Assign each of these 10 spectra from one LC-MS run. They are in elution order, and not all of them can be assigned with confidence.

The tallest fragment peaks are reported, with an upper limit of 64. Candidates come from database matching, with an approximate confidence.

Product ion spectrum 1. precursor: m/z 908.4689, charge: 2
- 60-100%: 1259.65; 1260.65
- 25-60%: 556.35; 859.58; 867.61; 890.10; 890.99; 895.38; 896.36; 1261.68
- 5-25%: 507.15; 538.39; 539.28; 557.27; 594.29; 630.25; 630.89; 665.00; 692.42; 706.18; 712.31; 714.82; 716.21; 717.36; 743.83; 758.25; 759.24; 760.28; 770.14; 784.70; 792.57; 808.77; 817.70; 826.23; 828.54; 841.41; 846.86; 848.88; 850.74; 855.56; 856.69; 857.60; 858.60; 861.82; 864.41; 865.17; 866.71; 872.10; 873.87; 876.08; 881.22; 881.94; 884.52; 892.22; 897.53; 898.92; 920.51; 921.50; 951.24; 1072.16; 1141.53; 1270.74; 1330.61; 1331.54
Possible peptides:
#1 AIATQAPPAVPQYSSGEK isolated at M+1 (prob. 75%)
#2 anything else (prob. 25%)
Fragment annotation: 1259.65 -> y12, 1260.65 -> y12 isotope, 895.38 -> y8, 556.35 -> b6, 920.51 -> b10, 1330.61 -> y13, 507.15 -> y5, 630.25 -> y12^2+, 921.50 -> b10 isotope, 1331.54 -> y13 isotope, 557.27 -> b6 isotope, 898.92 -> prec-18^2+

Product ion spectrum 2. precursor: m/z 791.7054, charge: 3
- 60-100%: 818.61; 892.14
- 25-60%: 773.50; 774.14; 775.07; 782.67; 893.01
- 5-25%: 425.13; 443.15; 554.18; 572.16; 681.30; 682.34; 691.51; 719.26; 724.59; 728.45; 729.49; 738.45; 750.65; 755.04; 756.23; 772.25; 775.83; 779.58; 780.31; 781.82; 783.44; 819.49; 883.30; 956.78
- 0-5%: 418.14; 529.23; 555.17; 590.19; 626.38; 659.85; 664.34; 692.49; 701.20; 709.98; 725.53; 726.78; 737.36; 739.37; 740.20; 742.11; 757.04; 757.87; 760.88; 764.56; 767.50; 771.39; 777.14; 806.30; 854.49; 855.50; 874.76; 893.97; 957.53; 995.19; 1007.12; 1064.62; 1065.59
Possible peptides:
#1 EDDTEFSTSDGVTELTVKPSSK isolated at M+1 (prob. 90%)
Fragment annotation: 892.14 -> y17^2+, 818.61 -> y16^2+, 775.07 -> y15^2+, 956.78 -> y18^2+, 724.59 -> y14^2+, 572.16 -> b5-18, 728.45 -> y7-18, 681.30 -> y13^2+, 719.26 -> b6-18, 443.15 -> b4-18, 1064.62 -> y20^2+, 737.36 -> b6, 590.19 -> b5, 806.30 -> b7-18, 1007.12 -> y19^2+, 418.14 -> y4

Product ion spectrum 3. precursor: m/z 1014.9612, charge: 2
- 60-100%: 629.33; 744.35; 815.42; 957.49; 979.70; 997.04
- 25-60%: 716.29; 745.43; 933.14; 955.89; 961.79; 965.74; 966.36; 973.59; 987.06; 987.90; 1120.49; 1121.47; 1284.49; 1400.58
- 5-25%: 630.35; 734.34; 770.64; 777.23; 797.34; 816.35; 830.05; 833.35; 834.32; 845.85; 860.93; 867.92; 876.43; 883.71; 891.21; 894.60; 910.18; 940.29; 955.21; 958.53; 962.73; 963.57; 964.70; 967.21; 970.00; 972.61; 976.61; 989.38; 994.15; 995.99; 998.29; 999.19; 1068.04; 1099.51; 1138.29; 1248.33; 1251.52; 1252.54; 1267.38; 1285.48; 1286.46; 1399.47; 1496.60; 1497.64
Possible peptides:
#1 VSMDVSSAMYNVDPATGQR isolated at M+1 (prob. 90%)
Fragment annotation: 629.33 -> y6, 957.49 -> y9, 744.35 -> y7, 1120.49 -> y10, 1121.47 -> y10 isotope, 745.43 -> y7 isotope, 1284.49 -> b12, 1285.48 -> b12 isotope, 1251.52 -> y11, 1399.47 -> b13, 630.35 -> y6 isotope, 958.53 -> y9 isotope, 1252.54 -> y11 isotope, 1496.60 -> b14 or y14, 777.23 -> b8

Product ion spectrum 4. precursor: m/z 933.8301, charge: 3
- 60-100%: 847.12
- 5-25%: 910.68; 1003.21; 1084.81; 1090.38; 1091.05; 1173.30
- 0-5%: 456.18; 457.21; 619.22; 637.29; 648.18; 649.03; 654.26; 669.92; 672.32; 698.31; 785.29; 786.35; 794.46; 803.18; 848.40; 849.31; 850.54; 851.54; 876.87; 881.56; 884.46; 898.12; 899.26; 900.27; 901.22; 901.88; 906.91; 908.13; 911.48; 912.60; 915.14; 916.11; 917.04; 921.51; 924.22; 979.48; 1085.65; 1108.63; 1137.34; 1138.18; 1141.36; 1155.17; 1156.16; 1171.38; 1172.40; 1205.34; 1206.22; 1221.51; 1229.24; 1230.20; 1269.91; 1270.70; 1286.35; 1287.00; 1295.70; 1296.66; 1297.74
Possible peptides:
#1 LFPC[+57.0215]LYGQPSAAVVPSAEPVETKPLK isolated at M+1 (prob. 90%)
Fragment annotation: 847.12 -> y24^3+, 910.68 -> y18^2+, 1003.21 -> y20^2+, 1084.81 -> y21^2+, 1295.70 -> y12, 851.54 -> b7, 1296.66 -> y12 isotope

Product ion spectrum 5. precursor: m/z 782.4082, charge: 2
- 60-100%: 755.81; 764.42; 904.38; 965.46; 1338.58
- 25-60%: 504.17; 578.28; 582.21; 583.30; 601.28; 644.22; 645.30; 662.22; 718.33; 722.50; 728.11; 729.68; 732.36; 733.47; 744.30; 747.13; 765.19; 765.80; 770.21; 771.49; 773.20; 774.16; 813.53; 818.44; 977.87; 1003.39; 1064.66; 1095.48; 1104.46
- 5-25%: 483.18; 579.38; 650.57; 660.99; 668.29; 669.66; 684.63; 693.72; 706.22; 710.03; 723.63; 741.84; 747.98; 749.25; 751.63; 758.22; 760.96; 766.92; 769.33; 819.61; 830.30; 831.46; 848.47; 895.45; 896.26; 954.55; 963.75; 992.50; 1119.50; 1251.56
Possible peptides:
#1 AVLIASLYSGYYDK isolated at M+1 (prob. 45%)
#2 anything else (prob. 55%)
Fragment annotation: 773.20 -> prec-18^2+, 732.36 -> y6, 1095.48 -> y9, 813.53 -> b8-18, 645.30 -> y5, 831.46 -> b8, 895.45 -> y7, 668.29 -> b7, 650.57 -> b7-18

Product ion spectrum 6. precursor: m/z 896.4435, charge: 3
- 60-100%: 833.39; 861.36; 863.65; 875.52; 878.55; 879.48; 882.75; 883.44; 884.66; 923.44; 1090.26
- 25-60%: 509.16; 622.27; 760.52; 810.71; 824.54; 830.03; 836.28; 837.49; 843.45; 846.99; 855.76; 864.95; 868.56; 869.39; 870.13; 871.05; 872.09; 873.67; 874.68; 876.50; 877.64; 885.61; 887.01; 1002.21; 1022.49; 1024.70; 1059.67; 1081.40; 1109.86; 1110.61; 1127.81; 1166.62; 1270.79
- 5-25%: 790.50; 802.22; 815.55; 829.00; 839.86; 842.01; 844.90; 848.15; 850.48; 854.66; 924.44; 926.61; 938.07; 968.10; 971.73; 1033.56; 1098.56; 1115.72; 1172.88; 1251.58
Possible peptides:
#1 ASLGEDALVHSLNETQVSTLIC[+57.0215]DSK (prob. 90%)
Fragment annotation: 883.44 -> b17^2+, 923.44 -> y8, 833.39 -> b16^2+, 1090.26 -> b21^2+, 1022.49 -> y9, 622.27 -> y5, 836.28 -> y7, 509.16 -> y4, 924.44 -> y8 isotope, 968.10 -> b19-18^2+, 1033.56 -> b20^2+, 1251.58 -> y11, 1115.72 -> y20^2+, 926.61 -> b18^2+

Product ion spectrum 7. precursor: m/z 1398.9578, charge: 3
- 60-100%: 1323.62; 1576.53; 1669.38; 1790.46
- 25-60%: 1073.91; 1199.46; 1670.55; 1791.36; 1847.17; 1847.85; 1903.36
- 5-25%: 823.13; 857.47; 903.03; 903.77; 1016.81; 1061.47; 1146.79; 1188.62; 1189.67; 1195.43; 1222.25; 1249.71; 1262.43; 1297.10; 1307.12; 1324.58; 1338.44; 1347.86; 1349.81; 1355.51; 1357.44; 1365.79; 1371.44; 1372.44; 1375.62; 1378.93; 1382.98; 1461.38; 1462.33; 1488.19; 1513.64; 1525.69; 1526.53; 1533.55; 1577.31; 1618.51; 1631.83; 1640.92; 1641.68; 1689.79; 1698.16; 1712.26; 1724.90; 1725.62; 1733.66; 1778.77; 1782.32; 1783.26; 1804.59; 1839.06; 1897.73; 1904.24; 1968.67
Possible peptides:
#1 MQELLNQGETEEFFTSYDEVHESFDDMGLQEN[+0.9840]LLR (prob. 50%)
#2 MQELLNQGETEEFFTSYDEVHESFDDMGLQENLLR isolated at M+1 (prob. 25%)
#3 MQELLNQGETEEFFTSYDEVHESFDDMGLQ[+0.9840]ENLLR (prob. 10%)
#4 anything else (prob. 15%)
The 1 Da shift has two readings: isotope or deamidation.
Fragment annotation, taking the likeliest candidate: 1790.46 -> y30^2+, 1669.38 -> y28^2+, 1323.62 -> y22^2+, 1576.53 -> y26^2+, 1847.17 -> y31^2+, 1199.46 -> y20^2+, 1526.53 -> y25^2+, 1733.66 -> y29^2+, 1372.44 -> b23^2+, 857.47 -> b7, 903.03 -> y15^2+, 1641.68 -> y27^2+, 1355.51 -> y34^3+, 1146.79 -> b19^2+, 1968.67 -> y33^2+, 1897.73 -> b32^2+

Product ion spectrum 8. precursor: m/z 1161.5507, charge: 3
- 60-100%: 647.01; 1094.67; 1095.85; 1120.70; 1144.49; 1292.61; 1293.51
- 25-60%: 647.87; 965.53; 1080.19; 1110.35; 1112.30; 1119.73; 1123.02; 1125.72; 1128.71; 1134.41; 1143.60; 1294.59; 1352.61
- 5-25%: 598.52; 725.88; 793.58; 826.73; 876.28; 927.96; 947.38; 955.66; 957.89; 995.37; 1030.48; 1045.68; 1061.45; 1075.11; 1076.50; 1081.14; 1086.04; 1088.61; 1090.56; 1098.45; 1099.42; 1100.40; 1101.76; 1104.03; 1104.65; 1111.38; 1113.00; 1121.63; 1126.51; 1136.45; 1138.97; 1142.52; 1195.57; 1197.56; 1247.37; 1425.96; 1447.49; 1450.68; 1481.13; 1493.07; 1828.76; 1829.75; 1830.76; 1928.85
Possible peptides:
#1 ETILLDGC[+57.0215]DFEHWLVVMEPPPGDGANPDVTR isolated at M+3 (prob. 70%)
#2 anything else (prob. 30%)
Fragment annotation: 647.01 -> y13^2+, 1293.51 -> b11, 1292.61 -> y13, 1294.59 -> b11 isotope, 1030.48 -> b17^2+, 1829.75 -> b15 isotope, 826.73 -> y16^2+, 598.52 -> y12^2+, 1098.45 -> y11, 1195.57 -> y12, 955.66 -> b16-18^2+, 876.28 -> y17^2+, 1447.49 -> b26^2+, 1099.42 -> y11 isotope, 1828.76 -> b15

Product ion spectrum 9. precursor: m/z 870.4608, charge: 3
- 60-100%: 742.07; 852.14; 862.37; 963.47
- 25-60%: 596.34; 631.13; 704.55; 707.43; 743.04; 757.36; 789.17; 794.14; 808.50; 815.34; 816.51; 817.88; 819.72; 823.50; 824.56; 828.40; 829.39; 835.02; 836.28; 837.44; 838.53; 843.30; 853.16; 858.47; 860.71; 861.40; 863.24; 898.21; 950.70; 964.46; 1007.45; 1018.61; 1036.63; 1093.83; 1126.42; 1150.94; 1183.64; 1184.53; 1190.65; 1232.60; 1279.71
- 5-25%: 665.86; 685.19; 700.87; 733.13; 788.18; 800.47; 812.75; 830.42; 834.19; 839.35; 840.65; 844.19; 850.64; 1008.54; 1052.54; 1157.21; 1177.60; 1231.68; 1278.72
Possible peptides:
#1 LPPPVLQFADVTFGYTPDNLIYK isolated at M+1 (prob. 90%)
Fragment annotation: 742.07 -> b14^2+, 862.37 -> y7, 963.47 -> y8 or b9, 823.50 -> y14^2+ or b15^2+, 1126.42 -> y9, 1183.64 -> y10, 1184.53 -> y10 isotope, 863.24 -> y7 isotope, 707.43 -> y12-18^2+, 1150.94 -> y20^2+, 665.86 -> y11^2+, 1278.72 -> b12, 1177.60 -> b11, 1231.68 -> b22^2+

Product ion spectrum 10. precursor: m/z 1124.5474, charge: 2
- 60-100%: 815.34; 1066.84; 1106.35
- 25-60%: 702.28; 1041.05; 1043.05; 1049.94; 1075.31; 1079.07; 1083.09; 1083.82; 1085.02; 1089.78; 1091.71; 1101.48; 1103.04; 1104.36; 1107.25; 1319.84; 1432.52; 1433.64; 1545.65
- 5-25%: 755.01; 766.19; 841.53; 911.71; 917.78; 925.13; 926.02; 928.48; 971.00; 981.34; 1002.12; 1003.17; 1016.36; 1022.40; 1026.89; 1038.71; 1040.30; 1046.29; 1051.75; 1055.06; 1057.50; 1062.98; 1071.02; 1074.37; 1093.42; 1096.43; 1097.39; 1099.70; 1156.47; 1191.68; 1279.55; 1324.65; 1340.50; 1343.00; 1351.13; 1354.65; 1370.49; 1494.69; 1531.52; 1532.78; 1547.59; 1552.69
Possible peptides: none found

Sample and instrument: Proteolysis was carried out with trypsin. Tandem mass spectra were obtained by CID. Expect fragment mass errors of up to 0.5 m/z.